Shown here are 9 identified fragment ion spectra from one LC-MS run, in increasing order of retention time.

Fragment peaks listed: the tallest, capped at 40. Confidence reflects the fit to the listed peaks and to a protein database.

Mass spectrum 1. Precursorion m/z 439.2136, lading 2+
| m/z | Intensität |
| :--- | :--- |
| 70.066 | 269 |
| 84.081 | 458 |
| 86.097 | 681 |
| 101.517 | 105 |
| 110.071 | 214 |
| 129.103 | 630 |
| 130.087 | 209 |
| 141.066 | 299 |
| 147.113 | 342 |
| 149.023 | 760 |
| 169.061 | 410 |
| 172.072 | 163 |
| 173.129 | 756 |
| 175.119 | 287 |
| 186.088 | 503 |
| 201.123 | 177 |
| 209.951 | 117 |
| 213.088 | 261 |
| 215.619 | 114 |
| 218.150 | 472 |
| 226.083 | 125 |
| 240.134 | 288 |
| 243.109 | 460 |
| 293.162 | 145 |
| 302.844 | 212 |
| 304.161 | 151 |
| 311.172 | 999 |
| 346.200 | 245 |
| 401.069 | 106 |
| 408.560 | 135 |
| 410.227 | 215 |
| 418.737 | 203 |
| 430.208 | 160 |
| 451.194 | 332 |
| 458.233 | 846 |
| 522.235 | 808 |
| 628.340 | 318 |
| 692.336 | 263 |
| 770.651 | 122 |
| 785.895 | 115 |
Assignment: ANGLAM[+15.9949]ER
Assignment confidence: secure, 99%
Species: Mus musculus
Peaks accounted for:
mz,ion
458.23,y(4)-CH4SO
522.24,y(4)
86.10,imm(L/I)
186.09,b(2)
243.11,b(3)
169.06,b(2)-NH3
451.19,y(3)
628.34,y(6)-CH4SO
175.12,y(1)
692.34,y(6)
430.21,parent-H2O²⁺
304.16,y(2)
226.08,b(3)-NH3

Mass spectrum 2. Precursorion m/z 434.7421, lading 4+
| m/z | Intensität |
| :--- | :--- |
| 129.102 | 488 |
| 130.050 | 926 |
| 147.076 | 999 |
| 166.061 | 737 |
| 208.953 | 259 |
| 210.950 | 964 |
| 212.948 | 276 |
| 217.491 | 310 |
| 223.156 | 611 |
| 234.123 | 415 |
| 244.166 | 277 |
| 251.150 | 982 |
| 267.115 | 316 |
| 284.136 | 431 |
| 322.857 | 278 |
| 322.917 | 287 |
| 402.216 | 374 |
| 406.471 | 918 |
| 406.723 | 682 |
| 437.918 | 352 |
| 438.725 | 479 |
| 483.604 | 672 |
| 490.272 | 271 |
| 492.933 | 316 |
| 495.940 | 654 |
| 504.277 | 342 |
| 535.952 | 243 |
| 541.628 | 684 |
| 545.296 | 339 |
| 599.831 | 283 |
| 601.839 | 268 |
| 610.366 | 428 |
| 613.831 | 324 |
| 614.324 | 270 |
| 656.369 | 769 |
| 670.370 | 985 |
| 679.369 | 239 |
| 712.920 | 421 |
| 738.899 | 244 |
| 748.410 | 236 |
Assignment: IHIKRPDDRAHLHQ
Assignment confidence: secure, 99%
Species: Mus musculus
Peaks accounted for:
mz,ion
147.08,y(1)
670.37,b(11)²⁺
251.15,b(2)
130.05,y(1)-NH3
406.47,y(13)⁴⁺
541.63,y(13)³⁺
406.72,y(13)⁴⁺ M+1
495.94,y(12)³⁺
223.16,a(2)
438.73,y(7)²⁺
284.14,y(2)
601.84,b(10)²⁺

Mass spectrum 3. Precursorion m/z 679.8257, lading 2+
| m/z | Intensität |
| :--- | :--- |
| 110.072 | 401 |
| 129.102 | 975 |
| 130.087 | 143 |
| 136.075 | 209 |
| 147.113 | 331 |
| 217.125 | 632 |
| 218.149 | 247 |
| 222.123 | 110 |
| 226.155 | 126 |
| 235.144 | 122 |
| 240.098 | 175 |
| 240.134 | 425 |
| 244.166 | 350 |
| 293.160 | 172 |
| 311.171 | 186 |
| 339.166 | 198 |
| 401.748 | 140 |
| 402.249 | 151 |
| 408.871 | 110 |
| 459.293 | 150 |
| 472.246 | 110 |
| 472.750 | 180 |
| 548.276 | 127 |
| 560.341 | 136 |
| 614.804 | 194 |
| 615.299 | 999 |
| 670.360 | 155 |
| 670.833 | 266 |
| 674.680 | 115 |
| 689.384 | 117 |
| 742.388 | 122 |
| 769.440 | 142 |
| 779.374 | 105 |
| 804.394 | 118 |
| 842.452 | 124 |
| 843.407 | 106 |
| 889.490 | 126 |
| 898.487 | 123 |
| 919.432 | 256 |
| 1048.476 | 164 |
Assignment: [-17.0265]-QKAEDDETLQAK
Assignment confidence: secure, 99%
Species: Mus musculus
Peaks accounted for:
mz,ion
615.30,y(11)-H2O²⁺
129.10,y(1)-H2O
240.13,b(2)
147.11,y(1)
919.43,y(8)
218.15,y(2)
311.17,b(3)
293.16,b(3)-H2O
1048.48,y(9)
459.29,y(4)
130.09,y(1)-NH3
560.34,y(5)
689.38,y(6)
222.12,b(2)-H2O

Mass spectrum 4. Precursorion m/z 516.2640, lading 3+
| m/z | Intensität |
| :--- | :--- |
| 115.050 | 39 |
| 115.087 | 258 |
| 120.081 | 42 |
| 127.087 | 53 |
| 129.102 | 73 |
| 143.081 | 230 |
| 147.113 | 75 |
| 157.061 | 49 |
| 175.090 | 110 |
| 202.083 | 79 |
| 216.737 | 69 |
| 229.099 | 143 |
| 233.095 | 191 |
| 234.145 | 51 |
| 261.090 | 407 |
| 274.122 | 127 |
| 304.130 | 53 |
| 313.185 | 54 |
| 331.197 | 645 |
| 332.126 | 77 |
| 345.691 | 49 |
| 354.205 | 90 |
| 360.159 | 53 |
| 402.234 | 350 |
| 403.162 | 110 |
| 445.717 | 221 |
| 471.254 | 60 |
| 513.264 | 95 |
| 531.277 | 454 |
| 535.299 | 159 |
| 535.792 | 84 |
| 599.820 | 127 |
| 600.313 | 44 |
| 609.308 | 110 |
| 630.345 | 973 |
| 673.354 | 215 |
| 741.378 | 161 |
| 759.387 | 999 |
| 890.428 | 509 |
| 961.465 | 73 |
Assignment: SNFEYLRGNYRK
Assignment confidence: probable, 90%
Species: Mus musculus
Peaks accounted for:
mz,ion
673.35,y(10)²⁺
535.30,y(8)²⁺
599.82,y(9)²⁺
202.08,b(2)
332.13,b(3)-NH3
147.11,y(1)
129.10,y(1)-H2O
120.08,imm(F)
Further peaks fit a co-eluting peptide: AAMEVEAPSK (2+), giving b(2) 143.08, y(2) 234.15, b(3) 274.12, y(3) 331.20, y(4) 402.23, b(4) 403.16, y(5) 531.28, y(6) 630.35, y(7) 759.39, y(8) 890.43, y(9) 961.47

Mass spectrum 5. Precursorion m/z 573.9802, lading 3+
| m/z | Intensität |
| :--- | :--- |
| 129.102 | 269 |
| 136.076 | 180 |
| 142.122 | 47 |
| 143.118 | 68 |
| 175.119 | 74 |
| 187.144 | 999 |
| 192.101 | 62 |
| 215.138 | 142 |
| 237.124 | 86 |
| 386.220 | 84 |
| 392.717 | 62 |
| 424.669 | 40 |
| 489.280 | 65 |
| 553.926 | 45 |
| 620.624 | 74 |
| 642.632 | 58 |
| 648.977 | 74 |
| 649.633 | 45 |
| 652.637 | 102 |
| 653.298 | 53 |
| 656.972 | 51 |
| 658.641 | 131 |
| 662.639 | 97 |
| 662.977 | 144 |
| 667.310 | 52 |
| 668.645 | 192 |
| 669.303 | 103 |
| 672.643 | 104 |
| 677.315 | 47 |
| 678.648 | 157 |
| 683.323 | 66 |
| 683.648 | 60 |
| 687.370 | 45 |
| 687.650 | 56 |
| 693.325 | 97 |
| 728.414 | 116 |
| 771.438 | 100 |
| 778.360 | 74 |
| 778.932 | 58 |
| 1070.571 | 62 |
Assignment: YTGLSKGLEPEEKLR
Assignment confidence: probable, 90%
Peaks accounted for:
mz,ion
136.08,imm(Y)
728.41,y(13)²⁺
771.44,y(6)
237.12,a(2)
386.22,y(6)²⁺
175.12,y(1)
1070.57,y(9)
778.93,y(14)²⁺

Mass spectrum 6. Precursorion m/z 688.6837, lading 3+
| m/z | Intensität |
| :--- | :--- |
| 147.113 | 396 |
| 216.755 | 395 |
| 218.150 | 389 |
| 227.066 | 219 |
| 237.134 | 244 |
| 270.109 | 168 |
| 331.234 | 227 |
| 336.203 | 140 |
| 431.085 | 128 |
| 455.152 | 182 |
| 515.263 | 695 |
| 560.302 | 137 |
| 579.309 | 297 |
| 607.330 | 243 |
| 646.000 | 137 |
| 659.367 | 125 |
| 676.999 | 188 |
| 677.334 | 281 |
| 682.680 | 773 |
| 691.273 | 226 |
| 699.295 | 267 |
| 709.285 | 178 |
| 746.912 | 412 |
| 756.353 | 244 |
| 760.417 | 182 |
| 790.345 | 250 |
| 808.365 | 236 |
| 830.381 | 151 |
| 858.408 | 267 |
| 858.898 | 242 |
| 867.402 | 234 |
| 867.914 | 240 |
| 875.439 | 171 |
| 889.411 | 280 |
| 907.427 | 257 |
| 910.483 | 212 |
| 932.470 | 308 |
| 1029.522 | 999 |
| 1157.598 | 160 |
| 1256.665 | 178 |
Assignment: EDGNGVHVVKPGDTVNDIAK
Assignment confidence: secure, 99%
Species: Staphylococcus aureus
Peaks accounted for:
mz,ion
1029.52,y(10)
682.68,parent-H2O³⁺
515.26,y(10)²⁺
746.91,y(14)²⁺
147.11,y(1)
218.15,y(2)
932.47,y(9)
579.31,y(11)²⁺
889.41,b(9)-H2O
858.41,y(8)-NH3
907.43,b(9)
790.35,b(8)-H2O
237.13,internal VH
858.90,b(17)-NH3²⁺
808.37,b(8)
867.40,b(17)²⁺
331.23,y(3)
691.27,b(7)-H2O
227.07,b(2)-H2O
910.48,y(18)²⁺
760.42,y(7)
455.15,b(5)-H2O
709.29,b(7)
1256.67,y(12)
875.44,y(8)
270.11,internal PGD
1157.60,y(11)
336.20,internal VHV
560.30,y(5)
659.37,y(6)

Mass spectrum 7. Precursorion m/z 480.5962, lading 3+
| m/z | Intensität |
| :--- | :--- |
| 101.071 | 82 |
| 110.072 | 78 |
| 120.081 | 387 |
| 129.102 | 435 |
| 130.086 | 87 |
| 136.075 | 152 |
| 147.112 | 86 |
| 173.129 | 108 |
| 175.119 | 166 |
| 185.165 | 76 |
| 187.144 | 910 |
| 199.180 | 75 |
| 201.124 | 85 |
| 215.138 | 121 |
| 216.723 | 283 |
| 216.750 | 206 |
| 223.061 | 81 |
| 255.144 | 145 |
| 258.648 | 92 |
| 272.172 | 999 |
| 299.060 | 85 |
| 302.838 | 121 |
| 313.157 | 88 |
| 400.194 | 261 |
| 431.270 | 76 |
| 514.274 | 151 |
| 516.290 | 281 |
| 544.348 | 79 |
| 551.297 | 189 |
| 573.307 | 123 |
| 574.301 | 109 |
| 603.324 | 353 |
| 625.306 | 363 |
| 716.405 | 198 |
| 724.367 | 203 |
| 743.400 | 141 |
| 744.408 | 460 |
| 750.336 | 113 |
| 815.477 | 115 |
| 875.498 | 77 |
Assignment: RQDPQVLSPFPR
Assignment confidence: secure, 99%
Species: Mus musculus
Peaks accounted for:
mz,ion
272.17,y(2)
120.08,imm(F)
625.31,b(5)
603.32,y(5)
516.29,y(4)
400.19,b(3)
724.37,b(6)
716.41,y(6)
175.12,y(1)
255.14,y(2)-NH3
815.48,y(7)
173.13,internal LS-CO
258.65,y(4)²⁺
313.16,b(5)²⁺
201.12,internal LS
101.07,imm(Q)

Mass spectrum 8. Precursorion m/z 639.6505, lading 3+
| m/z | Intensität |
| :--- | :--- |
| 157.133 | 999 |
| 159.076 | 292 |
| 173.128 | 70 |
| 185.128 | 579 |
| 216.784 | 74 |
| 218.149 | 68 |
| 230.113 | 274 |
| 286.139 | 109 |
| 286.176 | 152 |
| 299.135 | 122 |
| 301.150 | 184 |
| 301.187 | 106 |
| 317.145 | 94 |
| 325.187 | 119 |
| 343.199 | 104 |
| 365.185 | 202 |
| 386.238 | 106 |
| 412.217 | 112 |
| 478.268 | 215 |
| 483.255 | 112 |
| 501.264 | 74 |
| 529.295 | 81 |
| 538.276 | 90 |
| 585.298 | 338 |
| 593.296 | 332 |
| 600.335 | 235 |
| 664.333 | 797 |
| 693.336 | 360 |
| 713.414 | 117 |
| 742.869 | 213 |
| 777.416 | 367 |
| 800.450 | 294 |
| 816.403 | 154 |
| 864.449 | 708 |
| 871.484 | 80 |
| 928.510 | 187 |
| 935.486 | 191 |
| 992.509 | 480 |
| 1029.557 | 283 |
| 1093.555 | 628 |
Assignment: GDIFVSEPSPDLEARER
Assignment confidence: probable, 90%
Species: Mus musculus
Peaks accounted for:
mz,ion
693.34,y(12)²⁺
585.30,y(10)²⁺
742.87,y(13)²⁺
816.40,y(14)²⁺
286.14,b(3)
Further peaks fit a co-eluting peptide: AITGASLADIM[+15.9949]AK (2+), giving b(2) 185.13, y(2) 218.15, b(3) 286.18, b(4) 343.20, y(3) 365.19, y(4) 478.27, b(6) 501.26, y(5) 593.30, y(6) 664.33, y(7) 777.42, y(8) 864.45, y(9) 935.49, y(10) 992.51, y(11) 1093.56

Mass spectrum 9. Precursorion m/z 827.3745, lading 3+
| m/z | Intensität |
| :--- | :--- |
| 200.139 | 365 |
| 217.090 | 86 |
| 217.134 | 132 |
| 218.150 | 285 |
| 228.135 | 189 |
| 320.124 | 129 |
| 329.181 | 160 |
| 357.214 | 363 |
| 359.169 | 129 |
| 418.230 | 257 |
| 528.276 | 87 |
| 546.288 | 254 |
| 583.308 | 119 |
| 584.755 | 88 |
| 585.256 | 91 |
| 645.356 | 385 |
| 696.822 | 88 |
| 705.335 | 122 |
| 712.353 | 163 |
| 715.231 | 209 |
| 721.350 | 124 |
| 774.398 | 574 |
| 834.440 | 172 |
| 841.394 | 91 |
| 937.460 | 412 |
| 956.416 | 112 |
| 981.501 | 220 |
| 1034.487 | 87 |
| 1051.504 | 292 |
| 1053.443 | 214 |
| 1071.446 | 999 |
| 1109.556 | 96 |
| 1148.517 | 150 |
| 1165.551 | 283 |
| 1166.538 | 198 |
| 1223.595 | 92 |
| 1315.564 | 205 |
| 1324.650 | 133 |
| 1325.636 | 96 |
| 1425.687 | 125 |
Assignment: KLDPEEEDDPFNNYEVQAEAK
Assignment confidence: secure, 99%
Species: Mus musculus
Peaks accounted for:
mz,ion
1071.45,b(9)
774.40,y(7)
937.46,y(8)
645.36,y(6)
200.14,y(2)-H2O
357.21,b(3)
1051.50,y(9)
218.15,y(2)
1165.55,y(10)
418.23,y(4)
546.29,y(5)
1053.44,b(9)-H2O
1315.56,b(11)
712.35,b(6)
329.18,y(3)-H2O
1148.52,y(10)-NH3
359.17,internal PFN
705.34,y(12)²⁺
583.31,b(5)
956.42,b(8)
841.39,b(7)
585.26,b(10)²⁺ M+1
696.82,y(12)-NH3²⁺
584.76,b(10)²⁺
1034.49,y(9)-NH3
528.28,y(5)-H2O
Further peaks fit a co-eluting peptide: NLTTNQFLM[+15.9949]QEVAK (2+), giving b(2) 228.14, y(6) 721.35, y(7) 834.44, y(8) 981.50, y(11) 1324.65

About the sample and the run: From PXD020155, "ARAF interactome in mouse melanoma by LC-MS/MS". Source organism: Mus musculus. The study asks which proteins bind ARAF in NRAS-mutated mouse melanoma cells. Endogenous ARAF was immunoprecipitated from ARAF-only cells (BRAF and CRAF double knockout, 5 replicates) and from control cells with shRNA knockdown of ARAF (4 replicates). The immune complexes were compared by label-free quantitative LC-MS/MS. Sample conditions: strain: NRAS-mutated mouse melanoma cells; material: cultured melanoma cells; medium: HAM F-12 with 10% fetal bovine serum; extract: anti-ARAF immunoprecipitation, on-bead tryptic digest. The peptides result from digestion with trypsin. The peptide ions were fragmented by HCD; the mass spectrometer was Q Exactive HF-X.